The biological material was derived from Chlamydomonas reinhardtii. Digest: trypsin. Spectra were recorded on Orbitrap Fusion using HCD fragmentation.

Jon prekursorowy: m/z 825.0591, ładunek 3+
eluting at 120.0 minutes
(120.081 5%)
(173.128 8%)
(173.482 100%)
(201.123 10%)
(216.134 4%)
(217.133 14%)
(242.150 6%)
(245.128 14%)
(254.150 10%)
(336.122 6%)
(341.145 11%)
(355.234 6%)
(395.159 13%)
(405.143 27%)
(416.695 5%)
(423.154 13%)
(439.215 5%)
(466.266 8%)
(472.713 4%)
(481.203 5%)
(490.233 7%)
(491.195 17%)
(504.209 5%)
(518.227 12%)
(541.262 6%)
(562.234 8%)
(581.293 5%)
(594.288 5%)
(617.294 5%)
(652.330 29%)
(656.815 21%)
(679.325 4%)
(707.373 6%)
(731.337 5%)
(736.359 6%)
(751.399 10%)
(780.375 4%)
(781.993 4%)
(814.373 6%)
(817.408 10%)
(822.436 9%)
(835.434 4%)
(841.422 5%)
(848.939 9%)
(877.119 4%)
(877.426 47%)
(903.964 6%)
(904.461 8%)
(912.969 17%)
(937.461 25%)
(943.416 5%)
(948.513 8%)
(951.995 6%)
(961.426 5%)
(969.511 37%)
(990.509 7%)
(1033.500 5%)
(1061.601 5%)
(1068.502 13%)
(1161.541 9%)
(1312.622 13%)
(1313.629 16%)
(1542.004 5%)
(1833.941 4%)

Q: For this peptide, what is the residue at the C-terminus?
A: K = lysine.

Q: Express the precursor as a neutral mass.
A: Evaluating 3 × (m/z − 1.00728) gives 2472.155 Da.

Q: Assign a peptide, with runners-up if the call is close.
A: VTPDQYLNTEPFMDAVADTFAK, probability 99%

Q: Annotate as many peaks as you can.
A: immonium F at 120.08 | a2 at 173.13 | b2 at 201.12 | internal AVA at 242.15 | internal PDQ at 341.15 | y4 at 466.27 | internal PFMD at 491.20 | internal PDQY at 504.21 | b5 at 541.26 | internal PFMDA at 562.23 | y5 at 581.29 | internal PDQYL at 617.29 | y6 at 652.33 | y12²⁺ at 656.82 | internal PDQYLN at 731.34 | y7 at 751.40 | b7 at 817.41 | y8 at 822.44 | y9 at 937.46 | y10 at 1068.50 | b10 at 1161.54 | y12 at 1312.62 | y12 isotope at 1313.63

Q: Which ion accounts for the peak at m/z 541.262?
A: Assignment for m/z 541.262: b5, i.e. the first 5 residues (VTPDQ), charge 1+.

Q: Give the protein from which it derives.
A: Isocitrate dehydrogenase [NADP] (CHLRE_04g214500v5, A0A2K3DTT8), residues 416 to 437.

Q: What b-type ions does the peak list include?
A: b2, b5, b7 and b10.

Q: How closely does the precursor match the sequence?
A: The theoretical m/z is 825.0579, which gives an error of +1.4 ppm.